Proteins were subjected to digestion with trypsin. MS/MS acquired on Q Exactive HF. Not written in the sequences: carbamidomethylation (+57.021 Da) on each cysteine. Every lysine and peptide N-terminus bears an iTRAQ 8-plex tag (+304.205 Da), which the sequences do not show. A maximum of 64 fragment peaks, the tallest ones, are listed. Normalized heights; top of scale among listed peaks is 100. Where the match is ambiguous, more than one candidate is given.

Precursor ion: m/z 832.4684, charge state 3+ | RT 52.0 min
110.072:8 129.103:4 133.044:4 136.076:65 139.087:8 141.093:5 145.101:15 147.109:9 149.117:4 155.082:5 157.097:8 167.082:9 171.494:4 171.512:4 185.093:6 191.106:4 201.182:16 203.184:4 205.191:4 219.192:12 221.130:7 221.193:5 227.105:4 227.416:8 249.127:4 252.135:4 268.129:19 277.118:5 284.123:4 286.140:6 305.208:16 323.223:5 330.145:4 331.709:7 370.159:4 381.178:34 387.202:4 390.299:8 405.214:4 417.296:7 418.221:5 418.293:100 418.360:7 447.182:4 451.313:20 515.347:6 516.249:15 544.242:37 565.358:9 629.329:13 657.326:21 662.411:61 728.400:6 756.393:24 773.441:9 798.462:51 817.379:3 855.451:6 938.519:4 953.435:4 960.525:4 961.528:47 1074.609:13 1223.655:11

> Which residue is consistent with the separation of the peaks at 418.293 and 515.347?
With a residue mass of 97.053, proline (P) matches the gap of 97.054.

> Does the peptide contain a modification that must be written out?
No modifications to list.

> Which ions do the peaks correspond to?
b1 = 418.293, Imm-Y = 136.076, y3 = 662.411, b5 = 798.462, b6 = 961.528, PPGE internal = 381.178, y1 = 451.313, PST-18 internal = 268.129, b7 = 1074.609, y8 = 1223.655, PS-18 internal = 167.082, y2 = 565.358, y4-18 = 773.441, a1 = 390.299, PS-28 internal = 157.097, y3^2+ = 331.709, PST internal = 286.140, b2 = 515.347, PS internal = 185.093, PG internal = 155.082, FE internal = 277.118, PGEY internal = 447.182, PGE internal = 284.123, y5 = 938.519, PPG internal = 252.135

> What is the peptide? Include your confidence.
LPPGEYIVVPSTFEPNK
Certainty: 0.99
Other possibilities: none in contention